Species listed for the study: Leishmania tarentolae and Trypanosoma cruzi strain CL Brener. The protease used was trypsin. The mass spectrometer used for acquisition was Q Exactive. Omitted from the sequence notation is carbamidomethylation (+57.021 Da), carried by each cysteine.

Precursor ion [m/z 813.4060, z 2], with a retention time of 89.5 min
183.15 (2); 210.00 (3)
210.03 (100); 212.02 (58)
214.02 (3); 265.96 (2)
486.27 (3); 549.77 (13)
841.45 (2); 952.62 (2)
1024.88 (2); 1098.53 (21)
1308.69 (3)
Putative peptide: SETPLPCAGNIPVDR
Confidence: highly likely
Modifications: only the fixed ones
Formula: C68H112N20O24S
Bonds covered: 4 of 14
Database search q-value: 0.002
From protein: LysM domain-containing protein (Tc00.1047053507941.10, Q4DEM5)
Location: 188-202
Species: Trypanosoma cruzi
Measured neutral mass: 1624.797 Da
Order taken from the database: S1-T3, P4-L5, P6-C7, A8-I11, P12-R15
Assignments: 486.27 y4; 841.45 y8; 1098.53 y10; 549.77 y10++; 1308.69 y12